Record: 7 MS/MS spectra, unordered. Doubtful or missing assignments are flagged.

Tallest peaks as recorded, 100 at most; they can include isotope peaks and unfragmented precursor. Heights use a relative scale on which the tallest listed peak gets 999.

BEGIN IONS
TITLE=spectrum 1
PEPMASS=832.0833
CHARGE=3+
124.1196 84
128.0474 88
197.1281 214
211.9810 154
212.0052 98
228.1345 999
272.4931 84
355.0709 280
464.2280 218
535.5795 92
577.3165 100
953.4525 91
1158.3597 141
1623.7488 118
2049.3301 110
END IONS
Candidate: LNIPVISAGMDTVTESAM(+15.99)AIAM(+15.99)AR - 55%; something unlisted - 45%
Ion assignments: 197.1281 internal PV, 228.1345 b2, 464.2280 y4, 577.3165 y5, 953.4525 y9

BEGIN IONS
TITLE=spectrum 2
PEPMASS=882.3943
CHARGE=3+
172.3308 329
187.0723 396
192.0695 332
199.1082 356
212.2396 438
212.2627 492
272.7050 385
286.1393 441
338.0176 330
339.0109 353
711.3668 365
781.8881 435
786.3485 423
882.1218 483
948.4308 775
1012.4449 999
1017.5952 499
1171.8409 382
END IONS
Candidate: EGVLC[+71.0371]LLSDSTNSENPEFTM[+15.9949]SER - 60%; something unlisted - 40%
Ion assignments: 187.0723 b2, 286.1393 b3, 786.3485 y6, 1012.4449 y8

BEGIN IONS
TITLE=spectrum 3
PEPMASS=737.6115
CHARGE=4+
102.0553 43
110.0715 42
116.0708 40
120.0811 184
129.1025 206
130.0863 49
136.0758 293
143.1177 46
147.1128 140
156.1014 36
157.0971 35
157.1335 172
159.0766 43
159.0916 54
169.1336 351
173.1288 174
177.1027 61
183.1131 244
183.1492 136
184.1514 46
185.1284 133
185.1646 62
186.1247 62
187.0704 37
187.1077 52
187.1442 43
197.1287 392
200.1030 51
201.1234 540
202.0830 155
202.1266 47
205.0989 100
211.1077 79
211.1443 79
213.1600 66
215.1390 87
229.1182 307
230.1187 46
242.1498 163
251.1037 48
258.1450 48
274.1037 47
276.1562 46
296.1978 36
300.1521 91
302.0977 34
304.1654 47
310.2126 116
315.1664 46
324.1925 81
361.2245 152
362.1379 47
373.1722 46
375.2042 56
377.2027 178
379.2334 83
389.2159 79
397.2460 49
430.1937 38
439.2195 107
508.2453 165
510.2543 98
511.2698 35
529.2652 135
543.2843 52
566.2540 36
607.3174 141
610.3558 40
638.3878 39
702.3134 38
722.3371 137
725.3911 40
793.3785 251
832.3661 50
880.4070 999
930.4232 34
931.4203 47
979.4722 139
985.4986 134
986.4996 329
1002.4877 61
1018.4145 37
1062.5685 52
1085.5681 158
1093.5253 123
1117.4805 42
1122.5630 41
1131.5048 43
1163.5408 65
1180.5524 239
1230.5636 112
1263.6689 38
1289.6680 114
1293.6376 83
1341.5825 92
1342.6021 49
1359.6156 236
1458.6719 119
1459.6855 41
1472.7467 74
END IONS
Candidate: EVLDAC[+71.0371]DIKDADVPVISNVSADVMTEK - 90%
Ion assignments: 102.0553 a1, 129.1025 y1-H2O, 130.0863 y1-NH3, 147.1128 y1, 159.0766 internal SA, 169.1336 internal VP-CO, 185.1646 internal VL-CO, 187.0704 internal DA, 187.1077 internal VS, 197.1287 internal VP, 201.1234 a2, 202.0830 internal SN, 202.1266 a2 isotope, 211.1077 b2-H2O, 213.1600 internal VL, 229.1182 b2, 258.1450 y2-H2O, 274.1037 internal SAD, 276.1562 y2, 296.1978 internal VPV, 302.0977 internal DAD, 304.1654 y5 2+, 310.2126 internal PVI, 315.1664 internal KDA, 324.1925 b3-H2O, 362.1379 internal MTE, 373.1722 internal VSAD, 377.2027 y3, 397.2460 internal PVIS, 430.1937 internal KDAD, 439.2195 b4-H2O, 508.2453 y4, 510.2543 b5-H2O, 607.3174 y5, 610.3558 internal PVISNV, 702.3134 b6, 722.3371 y6, 793.3785 y7, 880.4070 y8, 930.4232 b8, 979.4722 y9, 1093.5253 y10, 1163.5408 y11-NH3, 1180.5524 y11, 1293.6376 y12, 1341.5825 b12-H2O, 1342.6021 b12-NH3, 1359.6156 b12, 1458.6719 b13, 1459.6855 b13 isotope, 1472.7467 y14-NH3

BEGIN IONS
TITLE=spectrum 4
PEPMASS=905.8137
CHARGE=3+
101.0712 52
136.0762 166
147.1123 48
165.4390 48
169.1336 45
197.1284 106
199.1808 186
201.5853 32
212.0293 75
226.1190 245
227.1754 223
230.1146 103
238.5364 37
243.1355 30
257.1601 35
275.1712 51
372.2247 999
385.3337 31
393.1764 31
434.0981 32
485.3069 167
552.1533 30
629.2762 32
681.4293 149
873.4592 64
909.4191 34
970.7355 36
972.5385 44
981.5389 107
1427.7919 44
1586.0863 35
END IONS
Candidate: ILLEDFAAVYTQLEQGNEPVLPQK - 90%
Ion assignments: 101.0712 imm(Q), 136.0762 imm(Y), 147.1123 y1, 169.1336 internal PV-CO, 197.1284 internal PV, 199.1808 a2, 226.1190 internal PQ, 227.1754 b2, 230.1146 internal TQ, 243.1355 internal LE, 257.1601 y2-H2O, 275.1712 y2, 372.2247 y3, 393.1764 internal YTQ, 485.3069 y4, 681.4293 y6, 873.4592 b8, 972.5385 b9, 981.5389 y9

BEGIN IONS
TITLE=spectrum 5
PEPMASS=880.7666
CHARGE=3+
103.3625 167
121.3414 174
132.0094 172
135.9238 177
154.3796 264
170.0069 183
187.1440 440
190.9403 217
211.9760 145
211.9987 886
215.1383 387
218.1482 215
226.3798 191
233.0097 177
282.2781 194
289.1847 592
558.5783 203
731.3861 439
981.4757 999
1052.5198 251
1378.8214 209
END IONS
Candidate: TLVNM(+15.99)PGNMLTATDLASYAEELAAK - 45%; TLVNMPGNM(+15.99)LTATDLASYAEELAAK - 40%
Ion assignments (first sequence): 187.1440 a2, 215.1383 b2, 218.1482 y2, 289.1847 y3, 731.3861 y7, 981.4757 y9, 1052.5198 y10

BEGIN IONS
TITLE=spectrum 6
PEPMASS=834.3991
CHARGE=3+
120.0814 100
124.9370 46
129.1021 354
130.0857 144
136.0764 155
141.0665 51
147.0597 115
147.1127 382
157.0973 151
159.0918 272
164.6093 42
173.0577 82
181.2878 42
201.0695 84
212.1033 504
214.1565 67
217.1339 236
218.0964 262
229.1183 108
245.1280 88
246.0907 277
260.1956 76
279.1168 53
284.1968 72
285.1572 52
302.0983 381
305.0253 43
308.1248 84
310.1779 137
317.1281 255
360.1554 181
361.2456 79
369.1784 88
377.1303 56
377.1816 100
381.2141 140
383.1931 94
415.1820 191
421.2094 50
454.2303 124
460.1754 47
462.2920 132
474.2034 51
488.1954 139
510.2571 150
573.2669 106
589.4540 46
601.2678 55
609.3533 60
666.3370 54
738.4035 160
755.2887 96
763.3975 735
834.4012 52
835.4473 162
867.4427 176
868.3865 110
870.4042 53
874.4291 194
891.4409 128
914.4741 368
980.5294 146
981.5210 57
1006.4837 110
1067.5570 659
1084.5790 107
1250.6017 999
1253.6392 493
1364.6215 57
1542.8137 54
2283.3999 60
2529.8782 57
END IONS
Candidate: AC[+71.0371]AMSGYLLGVNPFDQPGVEAYK - 90%
Ion assignments: 120.0814 imm(F), 129.1021 y1-H2O, 130.0857 y1-NH3, 136.0764 imm(Y), 147.1127 y1, 218.0964 a2, 246.0907 b2, 284.1968 internal LLG, 308.1248 internal SGY, 310.1779 y2, 317.1281 b3, 360.1554 internal PFD, 377.1303 internal C[+71.0371]AM, 381.2141 y3, 383.1931 internal PGVE, 421.2094 internal SGYL, 454.2303 internal PGVEA, 510.2571 y4, 666.3370 y6, 755.2887 b7, 763.3975 y7, 834.4012 p 3+, 874.4291 y8-NH3, 1006.4837 y9, 1250.6017 y11

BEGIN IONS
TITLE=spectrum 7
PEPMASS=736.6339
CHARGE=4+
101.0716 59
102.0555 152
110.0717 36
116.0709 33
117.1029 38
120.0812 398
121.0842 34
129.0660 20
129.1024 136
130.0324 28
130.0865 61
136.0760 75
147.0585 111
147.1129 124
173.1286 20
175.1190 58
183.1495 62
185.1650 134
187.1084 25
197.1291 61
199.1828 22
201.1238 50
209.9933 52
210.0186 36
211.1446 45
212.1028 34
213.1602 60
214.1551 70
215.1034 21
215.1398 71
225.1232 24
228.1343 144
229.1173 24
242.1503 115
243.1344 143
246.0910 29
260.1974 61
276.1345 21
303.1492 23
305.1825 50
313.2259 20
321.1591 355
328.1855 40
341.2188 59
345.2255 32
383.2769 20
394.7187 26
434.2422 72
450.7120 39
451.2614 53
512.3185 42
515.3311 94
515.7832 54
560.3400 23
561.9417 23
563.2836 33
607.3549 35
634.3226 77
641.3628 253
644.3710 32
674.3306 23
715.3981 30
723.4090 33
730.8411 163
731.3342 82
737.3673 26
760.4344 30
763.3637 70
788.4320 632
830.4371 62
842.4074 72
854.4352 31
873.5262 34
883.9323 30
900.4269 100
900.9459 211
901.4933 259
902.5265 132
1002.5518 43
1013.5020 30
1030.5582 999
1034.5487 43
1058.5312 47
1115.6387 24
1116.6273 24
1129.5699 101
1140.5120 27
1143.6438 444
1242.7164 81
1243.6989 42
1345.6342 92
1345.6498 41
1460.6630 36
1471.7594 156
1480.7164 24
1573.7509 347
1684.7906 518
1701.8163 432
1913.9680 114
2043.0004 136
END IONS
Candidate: RLLEEFLELVQIDSETKHEAEIC[+71.0371]K - 90%
Ion assignments: 101.0716 imm(Q), 102.0555 imm(E), 110.0717 imm(H), 120.0812 imm(F), 121.0842 imm(F) isotope, 129.1024 y1-H2O, 130.0865 y1-NH3, 147.1129 y1, 185.1650 internal LV-CO, 201.1238 internal ID-CO, 213.1602 internal LV, 214.1551 internal QI-CO, 215.1398 internal LE-CO, 225.1232 internal LE-H2O, 228.1343 internal VQ, 229.1173 internal ID, 242.1503 internal QI, 243.1344 internal LE, 303.1492 y2-H2O, 321.1591 y2, 341.2188 internal LVQ, 383.2769 b3, 394.7187 b6 2+, 434.2422 y3, 450.7120 y7 2+, 451.2614 b7 2+, 512.3185 b4, 515.7832 b8 2+, 563.2836 y4, 634.3226 y5, 641.3628 b5, 730.8411 y12 2+, 760.4344 a6, 763.3637 y6, 788.4320 b6, 842.4074 y14-H2O 2+, 900.4269 y7, 900.9459 y15 2+, 1013.5020 y17-NH3 2+, 1030.5582 b8, 1129.5699 y9, 1143.6438 b9, 1242.7164 b10, 1345.6342 y11, 1460.6630 y12, 1573.7509 y13, 1684.7906 y14-NH3, 1701.8163 y14, 1913.9680 y16, 2043.0004 y17

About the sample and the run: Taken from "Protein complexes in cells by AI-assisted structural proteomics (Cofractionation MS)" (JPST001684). The sample analysed here came from Bacillus subtilis subsp. subtilis str. 168. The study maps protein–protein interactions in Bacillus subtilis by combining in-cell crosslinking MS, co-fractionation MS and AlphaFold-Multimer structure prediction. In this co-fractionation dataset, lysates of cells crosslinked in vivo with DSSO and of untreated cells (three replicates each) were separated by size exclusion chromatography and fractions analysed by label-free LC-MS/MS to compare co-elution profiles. The proteins underwent trypsin digestion. MS instrument: Q Exactive.